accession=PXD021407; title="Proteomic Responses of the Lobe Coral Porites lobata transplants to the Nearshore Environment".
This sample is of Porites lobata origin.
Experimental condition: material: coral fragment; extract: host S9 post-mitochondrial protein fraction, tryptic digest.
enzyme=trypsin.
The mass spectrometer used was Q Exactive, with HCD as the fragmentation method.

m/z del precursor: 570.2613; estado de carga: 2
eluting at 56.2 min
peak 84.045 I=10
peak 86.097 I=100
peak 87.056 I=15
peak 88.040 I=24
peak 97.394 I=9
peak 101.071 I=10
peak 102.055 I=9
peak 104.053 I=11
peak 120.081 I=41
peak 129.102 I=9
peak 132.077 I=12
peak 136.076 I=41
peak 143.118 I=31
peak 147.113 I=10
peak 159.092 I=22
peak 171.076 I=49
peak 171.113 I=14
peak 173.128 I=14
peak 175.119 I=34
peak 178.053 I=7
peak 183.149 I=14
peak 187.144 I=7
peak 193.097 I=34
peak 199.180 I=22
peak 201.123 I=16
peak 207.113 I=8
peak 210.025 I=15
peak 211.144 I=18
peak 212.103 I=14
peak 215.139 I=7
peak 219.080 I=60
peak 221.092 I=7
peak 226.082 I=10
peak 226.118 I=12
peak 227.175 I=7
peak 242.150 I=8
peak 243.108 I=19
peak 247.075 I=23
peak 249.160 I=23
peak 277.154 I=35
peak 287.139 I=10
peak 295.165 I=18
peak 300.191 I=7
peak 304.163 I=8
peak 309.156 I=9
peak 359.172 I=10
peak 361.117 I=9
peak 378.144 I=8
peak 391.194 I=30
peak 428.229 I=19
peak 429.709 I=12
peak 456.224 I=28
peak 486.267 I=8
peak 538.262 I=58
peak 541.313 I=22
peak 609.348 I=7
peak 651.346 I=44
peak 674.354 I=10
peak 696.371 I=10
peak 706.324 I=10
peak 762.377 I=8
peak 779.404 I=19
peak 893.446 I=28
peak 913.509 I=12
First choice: DMNQLFSER
Estimated confidence: near certain, 99%
Alternatives: none found
Modifications: none
Formula: C47H74N14O17S
Theoretical neutral mass: 1138.5077 Da
Precursor error: +0.3 ppm
Share of listed intensity explained: 47%
Cleavages seen: 7 of 8
Protein: EF-hand domain-containing protein (PLOB_00045306, A0ABN8PLS8)
Residues: 713-721
Protein's organism: Porites lobata
Neutral mass: 1138.508 Da
Residues the ladder does not order: D1-M2
Assignments: L/I immonium 86.097; a2 219.080; y4 538.262; y5 651.346; F immonium 120.081; y1 175.119; y3 391.194; y7 893.446; a1 88.040; b2 247.075; NQ internal 243.108; y6 779.404; N immonium 87.056; M immonium 104.053; y2-NH3 287.139; Q immonium 101.071; E-H2O immonium 84.045; b3 361.117; E immonium 102.055; QL internal 242.150; y2 304.163; y6-NH3 762.377